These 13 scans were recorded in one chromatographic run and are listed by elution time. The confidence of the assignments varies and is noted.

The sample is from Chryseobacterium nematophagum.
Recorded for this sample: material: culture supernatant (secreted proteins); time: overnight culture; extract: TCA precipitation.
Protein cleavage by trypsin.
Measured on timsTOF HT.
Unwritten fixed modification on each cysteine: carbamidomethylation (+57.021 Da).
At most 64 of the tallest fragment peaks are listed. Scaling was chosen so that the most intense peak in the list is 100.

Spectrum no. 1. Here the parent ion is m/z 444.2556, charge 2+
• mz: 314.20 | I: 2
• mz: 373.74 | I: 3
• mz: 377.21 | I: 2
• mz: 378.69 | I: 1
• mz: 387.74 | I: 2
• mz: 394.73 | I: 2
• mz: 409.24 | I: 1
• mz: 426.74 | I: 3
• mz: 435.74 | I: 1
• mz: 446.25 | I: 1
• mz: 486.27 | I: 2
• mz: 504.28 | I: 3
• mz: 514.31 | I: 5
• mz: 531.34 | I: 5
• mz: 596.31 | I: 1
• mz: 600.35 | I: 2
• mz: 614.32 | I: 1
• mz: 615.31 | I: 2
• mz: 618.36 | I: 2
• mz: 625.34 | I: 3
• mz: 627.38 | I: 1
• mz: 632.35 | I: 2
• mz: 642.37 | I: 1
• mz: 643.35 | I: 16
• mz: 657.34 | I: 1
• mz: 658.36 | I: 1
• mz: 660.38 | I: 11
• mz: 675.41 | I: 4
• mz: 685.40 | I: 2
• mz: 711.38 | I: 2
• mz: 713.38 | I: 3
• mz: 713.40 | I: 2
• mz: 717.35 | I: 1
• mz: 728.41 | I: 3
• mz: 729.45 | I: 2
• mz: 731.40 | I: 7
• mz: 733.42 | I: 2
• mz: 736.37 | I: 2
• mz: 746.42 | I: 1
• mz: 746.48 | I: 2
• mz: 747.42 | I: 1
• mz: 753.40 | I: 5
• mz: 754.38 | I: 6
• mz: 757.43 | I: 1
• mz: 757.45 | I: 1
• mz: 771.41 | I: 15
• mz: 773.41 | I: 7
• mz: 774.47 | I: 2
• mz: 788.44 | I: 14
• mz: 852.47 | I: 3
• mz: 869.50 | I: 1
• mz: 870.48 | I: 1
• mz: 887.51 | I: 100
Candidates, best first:
1. VQESLRR - fairly high
Explained peaks:
* 314.20 = y2-NH3
* 435.74 = prec-NH3++
* 486.27 = internal ESLR
* 514.31 = y4-NH3
* 531.34 = y4
* 642.37 = y5-H2O
* 643.35 = y5-NH3
* 660.38 = y5
* 685.40 = a6
* 713.40 = b6
* 771.41 = y6-NH3
* 788.44 = y6
* 887.51 = prec

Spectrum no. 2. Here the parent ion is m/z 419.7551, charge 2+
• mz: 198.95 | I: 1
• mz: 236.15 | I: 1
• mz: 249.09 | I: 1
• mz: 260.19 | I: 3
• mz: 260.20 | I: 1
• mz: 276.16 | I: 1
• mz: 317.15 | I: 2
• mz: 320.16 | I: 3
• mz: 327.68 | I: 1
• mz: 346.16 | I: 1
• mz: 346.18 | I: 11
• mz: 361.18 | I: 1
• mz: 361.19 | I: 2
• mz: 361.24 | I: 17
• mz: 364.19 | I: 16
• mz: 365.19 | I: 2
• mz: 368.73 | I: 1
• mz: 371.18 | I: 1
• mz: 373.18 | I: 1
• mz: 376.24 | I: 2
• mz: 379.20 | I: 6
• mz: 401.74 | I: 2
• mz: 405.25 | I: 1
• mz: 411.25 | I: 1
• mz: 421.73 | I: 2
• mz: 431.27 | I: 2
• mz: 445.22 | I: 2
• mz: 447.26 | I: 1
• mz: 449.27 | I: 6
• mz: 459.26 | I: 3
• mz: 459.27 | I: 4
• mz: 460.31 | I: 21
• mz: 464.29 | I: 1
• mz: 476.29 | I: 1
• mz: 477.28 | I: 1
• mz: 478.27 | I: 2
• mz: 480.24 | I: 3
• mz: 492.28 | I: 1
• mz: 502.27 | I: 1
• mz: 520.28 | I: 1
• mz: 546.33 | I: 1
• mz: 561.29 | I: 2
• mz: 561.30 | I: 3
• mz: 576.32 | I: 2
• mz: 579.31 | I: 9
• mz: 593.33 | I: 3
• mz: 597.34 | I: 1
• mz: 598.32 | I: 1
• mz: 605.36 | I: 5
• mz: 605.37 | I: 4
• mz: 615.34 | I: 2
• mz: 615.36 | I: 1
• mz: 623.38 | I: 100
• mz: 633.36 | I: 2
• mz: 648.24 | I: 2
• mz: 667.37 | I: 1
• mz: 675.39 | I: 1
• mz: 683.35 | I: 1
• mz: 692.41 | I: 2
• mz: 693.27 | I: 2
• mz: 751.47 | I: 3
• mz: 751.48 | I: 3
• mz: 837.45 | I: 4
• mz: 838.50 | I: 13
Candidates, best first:
1. SKYVTLK - low
Explained peaks:
* 260.20 = y2
* 346.18 = internal YVT-H2O
* 361.18 = b3-H2O
* 361.24 = y3
* 364.19 = internal YVT
* 376.24 = y6++
* 379.20 = b3
* 460.31 = y4
* 492.28 = internal KYVT
* 561.30 = b5-H2O
* 579.31 = b5
* 623.38 = y5
* 751.47 = y6
* 838.50 = prec

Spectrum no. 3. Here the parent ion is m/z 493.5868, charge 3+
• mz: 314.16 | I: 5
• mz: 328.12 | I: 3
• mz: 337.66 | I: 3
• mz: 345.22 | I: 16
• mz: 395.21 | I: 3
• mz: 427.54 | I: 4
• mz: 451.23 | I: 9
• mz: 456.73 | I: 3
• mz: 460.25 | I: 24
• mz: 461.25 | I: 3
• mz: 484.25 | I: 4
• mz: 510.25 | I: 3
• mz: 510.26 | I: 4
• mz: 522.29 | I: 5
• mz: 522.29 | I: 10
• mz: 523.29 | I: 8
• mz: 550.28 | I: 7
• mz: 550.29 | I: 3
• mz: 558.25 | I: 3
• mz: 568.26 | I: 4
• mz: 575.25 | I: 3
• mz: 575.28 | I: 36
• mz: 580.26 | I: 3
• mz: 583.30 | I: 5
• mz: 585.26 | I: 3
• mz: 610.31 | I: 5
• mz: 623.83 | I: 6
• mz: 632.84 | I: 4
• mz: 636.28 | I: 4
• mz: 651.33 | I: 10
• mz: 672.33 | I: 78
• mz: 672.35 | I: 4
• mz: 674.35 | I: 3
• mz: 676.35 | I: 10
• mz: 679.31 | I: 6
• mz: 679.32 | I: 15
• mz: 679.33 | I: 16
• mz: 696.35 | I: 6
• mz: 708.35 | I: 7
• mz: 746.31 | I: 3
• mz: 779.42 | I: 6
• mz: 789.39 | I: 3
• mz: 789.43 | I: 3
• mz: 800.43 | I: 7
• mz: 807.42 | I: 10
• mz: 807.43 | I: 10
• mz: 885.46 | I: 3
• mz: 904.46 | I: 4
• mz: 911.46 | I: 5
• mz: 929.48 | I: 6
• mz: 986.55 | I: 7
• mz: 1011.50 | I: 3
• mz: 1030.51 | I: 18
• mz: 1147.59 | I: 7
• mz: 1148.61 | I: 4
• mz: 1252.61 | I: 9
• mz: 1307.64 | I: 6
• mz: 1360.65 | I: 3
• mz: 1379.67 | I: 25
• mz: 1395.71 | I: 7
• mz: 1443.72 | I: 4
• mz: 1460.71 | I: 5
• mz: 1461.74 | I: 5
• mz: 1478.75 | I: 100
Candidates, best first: no reliable match

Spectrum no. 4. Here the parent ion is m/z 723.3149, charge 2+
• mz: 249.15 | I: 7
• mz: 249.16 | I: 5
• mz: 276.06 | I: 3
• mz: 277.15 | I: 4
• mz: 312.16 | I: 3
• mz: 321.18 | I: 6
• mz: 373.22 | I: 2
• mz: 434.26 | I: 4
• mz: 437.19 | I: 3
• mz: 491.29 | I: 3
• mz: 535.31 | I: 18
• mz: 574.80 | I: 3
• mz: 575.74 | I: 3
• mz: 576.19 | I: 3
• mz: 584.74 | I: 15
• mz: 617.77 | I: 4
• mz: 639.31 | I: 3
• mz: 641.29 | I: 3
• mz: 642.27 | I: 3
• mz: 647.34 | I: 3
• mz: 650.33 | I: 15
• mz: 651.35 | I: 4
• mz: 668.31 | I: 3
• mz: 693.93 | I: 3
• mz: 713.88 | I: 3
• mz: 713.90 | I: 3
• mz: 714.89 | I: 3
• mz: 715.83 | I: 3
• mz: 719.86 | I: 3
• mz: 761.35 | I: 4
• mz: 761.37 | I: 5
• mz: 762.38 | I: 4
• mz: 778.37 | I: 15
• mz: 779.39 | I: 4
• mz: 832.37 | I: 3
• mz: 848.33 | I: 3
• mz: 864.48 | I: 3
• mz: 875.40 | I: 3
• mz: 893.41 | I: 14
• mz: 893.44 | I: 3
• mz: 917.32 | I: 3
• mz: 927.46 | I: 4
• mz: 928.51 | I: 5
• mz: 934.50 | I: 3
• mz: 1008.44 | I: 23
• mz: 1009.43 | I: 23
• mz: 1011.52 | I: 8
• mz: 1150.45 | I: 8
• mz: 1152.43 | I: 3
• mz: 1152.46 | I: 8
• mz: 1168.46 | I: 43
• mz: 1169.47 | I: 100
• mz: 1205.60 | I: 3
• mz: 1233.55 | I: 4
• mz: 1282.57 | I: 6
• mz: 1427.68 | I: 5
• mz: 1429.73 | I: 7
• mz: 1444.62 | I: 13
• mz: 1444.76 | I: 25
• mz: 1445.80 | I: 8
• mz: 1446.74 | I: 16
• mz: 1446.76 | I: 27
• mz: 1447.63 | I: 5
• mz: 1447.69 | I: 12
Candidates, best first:
1. YSRCLDESCQK - low
Explained peaks:
* 1282.57 = y10
Probable second peptide in the scan: YICDNQDTISSK (2+, m/z 722.32): b2 277.15, y3 321.18, y4 434.26, y5 535.31, y6 650.33

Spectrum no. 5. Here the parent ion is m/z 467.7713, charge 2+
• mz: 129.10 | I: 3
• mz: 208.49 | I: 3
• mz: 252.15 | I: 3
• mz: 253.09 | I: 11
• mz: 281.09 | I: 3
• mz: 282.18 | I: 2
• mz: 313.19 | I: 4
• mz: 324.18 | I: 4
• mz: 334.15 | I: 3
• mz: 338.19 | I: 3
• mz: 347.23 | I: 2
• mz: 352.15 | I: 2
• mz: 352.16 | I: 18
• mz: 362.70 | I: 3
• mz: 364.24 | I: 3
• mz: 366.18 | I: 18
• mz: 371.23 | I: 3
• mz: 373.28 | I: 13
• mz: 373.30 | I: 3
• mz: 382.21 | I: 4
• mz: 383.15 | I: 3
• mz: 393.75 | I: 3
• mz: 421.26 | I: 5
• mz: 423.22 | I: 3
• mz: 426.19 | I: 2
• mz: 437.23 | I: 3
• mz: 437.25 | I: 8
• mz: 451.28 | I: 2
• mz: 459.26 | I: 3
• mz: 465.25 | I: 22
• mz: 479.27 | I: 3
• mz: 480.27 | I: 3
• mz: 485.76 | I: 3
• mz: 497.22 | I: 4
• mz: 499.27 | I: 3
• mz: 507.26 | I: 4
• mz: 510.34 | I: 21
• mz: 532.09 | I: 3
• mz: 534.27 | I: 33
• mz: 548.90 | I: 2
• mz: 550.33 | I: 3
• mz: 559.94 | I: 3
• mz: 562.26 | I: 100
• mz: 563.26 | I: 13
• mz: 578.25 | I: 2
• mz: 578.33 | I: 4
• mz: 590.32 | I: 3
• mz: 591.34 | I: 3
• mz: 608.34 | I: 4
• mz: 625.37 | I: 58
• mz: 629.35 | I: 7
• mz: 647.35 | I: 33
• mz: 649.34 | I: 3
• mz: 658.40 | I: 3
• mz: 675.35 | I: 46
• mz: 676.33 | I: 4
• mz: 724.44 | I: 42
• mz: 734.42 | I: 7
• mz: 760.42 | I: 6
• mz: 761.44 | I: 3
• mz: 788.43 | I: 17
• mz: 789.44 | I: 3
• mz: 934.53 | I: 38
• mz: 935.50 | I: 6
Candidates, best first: unassigned

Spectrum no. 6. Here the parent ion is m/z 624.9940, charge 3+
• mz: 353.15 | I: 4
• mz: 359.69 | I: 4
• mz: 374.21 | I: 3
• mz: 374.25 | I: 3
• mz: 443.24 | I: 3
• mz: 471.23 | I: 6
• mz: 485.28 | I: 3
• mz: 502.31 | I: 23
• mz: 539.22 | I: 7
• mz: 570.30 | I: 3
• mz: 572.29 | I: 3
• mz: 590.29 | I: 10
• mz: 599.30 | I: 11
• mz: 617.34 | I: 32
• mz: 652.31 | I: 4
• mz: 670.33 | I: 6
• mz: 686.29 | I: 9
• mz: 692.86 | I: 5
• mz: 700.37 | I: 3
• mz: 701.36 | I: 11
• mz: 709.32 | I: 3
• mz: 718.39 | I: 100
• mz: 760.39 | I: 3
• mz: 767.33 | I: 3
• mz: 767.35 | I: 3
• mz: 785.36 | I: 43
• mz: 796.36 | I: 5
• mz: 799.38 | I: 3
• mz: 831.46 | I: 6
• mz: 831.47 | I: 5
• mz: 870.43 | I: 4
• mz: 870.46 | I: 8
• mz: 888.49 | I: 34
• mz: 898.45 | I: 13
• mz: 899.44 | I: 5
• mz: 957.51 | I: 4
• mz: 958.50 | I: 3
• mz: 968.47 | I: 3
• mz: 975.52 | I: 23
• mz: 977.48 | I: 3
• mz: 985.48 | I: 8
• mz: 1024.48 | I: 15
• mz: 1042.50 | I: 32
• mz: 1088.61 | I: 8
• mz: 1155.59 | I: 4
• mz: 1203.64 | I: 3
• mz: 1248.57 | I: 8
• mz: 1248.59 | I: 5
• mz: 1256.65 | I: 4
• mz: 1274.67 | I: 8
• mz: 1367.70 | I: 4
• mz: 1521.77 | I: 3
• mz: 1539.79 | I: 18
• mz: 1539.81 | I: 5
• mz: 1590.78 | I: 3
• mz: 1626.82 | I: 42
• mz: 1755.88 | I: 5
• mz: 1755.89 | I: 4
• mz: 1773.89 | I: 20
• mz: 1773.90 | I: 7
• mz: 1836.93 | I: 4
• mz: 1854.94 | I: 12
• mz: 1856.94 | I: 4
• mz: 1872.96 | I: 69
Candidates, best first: unknown

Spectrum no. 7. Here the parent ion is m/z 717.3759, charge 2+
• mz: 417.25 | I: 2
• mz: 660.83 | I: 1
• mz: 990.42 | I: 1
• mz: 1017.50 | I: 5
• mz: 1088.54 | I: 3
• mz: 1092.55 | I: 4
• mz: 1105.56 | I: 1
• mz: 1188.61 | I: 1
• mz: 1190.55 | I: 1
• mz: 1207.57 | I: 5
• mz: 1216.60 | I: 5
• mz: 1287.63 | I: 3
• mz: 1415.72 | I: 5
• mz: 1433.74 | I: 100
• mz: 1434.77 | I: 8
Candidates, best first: unknown

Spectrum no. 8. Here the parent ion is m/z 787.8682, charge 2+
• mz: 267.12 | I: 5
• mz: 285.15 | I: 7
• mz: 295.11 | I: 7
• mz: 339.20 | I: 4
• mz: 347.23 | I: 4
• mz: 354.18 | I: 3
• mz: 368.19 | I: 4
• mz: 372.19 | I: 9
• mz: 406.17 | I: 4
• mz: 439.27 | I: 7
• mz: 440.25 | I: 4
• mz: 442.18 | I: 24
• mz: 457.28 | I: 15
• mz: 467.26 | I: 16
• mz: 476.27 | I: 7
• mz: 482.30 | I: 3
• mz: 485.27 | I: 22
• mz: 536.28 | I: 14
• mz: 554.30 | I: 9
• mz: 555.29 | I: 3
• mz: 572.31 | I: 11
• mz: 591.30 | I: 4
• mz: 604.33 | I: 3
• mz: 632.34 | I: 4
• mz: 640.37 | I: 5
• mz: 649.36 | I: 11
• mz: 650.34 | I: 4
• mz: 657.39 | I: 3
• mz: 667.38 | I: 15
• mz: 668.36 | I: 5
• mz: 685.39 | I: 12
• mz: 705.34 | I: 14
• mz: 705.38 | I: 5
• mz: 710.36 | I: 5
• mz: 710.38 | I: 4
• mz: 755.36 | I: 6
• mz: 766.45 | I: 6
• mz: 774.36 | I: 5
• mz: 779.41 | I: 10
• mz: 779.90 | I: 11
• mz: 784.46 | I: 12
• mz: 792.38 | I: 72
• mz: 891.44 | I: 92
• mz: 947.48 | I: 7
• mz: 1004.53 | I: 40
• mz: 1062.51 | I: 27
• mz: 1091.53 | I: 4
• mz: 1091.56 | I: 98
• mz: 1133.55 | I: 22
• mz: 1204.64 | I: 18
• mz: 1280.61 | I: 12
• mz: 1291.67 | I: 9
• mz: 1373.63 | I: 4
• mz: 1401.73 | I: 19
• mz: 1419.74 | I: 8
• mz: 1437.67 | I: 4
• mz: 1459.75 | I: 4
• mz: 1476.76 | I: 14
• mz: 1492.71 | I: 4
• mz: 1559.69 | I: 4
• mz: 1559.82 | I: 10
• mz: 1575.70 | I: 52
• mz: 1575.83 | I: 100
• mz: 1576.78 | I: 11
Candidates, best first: no peptide assigned

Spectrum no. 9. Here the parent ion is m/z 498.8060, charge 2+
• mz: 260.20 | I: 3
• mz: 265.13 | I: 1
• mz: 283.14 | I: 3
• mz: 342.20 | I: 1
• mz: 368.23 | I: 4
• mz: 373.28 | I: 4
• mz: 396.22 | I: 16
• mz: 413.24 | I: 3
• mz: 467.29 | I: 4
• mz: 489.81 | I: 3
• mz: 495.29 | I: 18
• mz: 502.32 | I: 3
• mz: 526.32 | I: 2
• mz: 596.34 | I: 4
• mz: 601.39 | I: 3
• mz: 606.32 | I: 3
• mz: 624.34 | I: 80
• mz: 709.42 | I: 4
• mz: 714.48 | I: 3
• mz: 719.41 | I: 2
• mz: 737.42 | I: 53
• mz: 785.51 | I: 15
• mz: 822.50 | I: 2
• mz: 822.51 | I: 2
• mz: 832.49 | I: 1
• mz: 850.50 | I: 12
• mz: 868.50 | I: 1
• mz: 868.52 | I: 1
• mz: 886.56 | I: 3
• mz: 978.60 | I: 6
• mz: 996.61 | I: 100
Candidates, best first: not identified

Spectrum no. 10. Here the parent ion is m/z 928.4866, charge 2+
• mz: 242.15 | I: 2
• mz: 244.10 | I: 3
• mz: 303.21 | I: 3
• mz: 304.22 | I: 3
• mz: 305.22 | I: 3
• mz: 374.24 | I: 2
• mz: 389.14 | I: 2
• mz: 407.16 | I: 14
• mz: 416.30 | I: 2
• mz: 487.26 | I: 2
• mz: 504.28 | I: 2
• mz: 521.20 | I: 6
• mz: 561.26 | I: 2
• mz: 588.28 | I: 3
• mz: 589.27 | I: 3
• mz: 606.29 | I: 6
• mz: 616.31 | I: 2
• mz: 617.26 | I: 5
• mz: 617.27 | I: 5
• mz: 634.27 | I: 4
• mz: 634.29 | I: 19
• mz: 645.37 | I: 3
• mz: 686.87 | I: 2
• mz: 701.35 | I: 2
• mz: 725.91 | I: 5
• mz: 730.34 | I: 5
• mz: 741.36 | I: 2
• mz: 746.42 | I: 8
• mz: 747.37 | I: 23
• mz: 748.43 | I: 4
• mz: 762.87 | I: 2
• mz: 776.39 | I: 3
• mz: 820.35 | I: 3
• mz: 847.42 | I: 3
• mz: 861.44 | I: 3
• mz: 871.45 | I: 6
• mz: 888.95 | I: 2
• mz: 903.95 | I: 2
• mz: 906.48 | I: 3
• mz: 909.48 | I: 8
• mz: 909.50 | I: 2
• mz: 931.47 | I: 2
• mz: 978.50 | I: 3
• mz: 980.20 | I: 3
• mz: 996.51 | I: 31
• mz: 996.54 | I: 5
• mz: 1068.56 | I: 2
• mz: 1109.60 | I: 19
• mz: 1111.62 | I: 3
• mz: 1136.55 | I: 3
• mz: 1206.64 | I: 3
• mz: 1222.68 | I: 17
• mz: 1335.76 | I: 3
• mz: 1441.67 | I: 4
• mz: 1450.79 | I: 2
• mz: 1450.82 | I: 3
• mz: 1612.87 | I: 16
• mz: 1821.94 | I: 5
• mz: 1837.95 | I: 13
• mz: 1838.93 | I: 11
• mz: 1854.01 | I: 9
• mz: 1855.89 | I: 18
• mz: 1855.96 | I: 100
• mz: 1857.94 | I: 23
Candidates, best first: unknown

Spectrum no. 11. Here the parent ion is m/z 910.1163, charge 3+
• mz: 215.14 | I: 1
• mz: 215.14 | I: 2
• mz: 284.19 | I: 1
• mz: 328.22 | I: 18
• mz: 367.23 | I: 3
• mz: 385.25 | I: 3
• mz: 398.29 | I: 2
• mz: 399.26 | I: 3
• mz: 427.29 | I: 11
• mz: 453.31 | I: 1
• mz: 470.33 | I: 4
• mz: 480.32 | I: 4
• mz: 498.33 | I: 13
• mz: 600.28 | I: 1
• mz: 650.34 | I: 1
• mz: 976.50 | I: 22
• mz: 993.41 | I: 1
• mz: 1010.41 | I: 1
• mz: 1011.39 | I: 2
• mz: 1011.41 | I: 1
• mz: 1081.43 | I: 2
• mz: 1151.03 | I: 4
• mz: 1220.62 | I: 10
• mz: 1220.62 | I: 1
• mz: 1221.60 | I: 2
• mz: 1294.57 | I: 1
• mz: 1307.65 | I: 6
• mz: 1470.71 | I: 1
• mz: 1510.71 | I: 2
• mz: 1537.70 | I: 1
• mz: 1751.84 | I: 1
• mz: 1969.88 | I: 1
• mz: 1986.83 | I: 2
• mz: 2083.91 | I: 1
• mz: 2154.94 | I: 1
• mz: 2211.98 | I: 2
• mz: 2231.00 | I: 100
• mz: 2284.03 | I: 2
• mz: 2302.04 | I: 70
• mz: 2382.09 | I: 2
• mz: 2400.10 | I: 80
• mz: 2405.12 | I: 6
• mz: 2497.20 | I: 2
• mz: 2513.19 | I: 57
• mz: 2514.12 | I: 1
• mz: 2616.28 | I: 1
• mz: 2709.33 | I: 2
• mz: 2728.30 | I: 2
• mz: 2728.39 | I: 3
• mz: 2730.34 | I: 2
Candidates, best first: not identified
Some peaks fit a peptide that may have been co-isolated: TLIVAPYTTHCYSPFPTQCLMVK (3+, m/z 909.78): b2 215.14, b3 328.22, b4 427.29, b5 498.33, y5 650.34, y8 976.50, y10 1220.62, y11 1307.65, y12 1470.71, b15 1751.84, y20 2400.10, y21 2513.19

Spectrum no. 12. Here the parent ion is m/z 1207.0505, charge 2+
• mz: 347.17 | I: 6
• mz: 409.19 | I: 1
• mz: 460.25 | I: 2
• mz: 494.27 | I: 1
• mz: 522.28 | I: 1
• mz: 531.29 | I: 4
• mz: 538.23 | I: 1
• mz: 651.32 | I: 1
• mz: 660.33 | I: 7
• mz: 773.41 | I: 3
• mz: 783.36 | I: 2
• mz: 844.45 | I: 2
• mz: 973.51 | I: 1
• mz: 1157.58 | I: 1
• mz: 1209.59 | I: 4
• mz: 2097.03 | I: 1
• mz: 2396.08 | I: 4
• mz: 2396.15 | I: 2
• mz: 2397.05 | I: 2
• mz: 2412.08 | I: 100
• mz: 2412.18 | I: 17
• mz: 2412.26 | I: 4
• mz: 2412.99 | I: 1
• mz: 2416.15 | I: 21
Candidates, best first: no confident match

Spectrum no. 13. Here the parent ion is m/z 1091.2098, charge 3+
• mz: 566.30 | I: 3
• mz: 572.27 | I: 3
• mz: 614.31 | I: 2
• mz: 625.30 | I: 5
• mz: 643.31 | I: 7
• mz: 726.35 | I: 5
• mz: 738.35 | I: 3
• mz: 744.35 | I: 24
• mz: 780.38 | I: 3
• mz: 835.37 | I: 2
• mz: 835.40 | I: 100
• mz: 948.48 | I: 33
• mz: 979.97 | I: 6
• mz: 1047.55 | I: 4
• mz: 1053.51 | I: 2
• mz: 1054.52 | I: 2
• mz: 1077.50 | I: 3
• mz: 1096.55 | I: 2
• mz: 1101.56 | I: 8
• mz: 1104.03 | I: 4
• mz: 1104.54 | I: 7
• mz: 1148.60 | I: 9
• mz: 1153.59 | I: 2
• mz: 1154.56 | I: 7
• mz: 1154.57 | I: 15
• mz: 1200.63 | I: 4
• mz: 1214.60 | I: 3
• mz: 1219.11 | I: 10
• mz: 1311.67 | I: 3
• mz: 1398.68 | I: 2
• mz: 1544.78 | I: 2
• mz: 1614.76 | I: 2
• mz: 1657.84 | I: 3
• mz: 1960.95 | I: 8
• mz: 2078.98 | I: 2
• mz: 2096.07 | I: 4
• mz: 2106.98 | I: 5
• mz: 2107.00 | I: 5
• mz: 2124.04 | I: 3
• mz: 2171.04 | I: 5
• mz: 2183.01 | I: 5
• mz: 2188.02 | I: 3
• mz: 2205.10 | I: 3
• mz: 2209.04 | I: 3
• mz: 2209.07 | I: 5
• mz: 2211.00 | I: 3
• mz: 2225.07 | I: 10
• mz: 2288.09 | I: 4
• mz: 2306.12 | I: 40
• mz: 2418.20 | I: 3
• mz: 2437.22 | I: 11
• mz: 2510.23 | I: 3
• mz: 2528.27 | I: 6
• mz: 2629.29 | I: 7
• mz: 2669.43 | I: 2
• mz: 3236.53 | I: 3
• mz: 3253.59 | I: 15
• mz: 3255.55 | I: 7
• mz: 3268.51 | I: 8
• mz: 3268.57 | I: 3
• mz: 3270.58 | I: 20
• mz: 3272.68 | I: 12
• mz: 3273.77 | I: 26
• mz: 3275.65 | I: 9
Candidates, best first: unassigned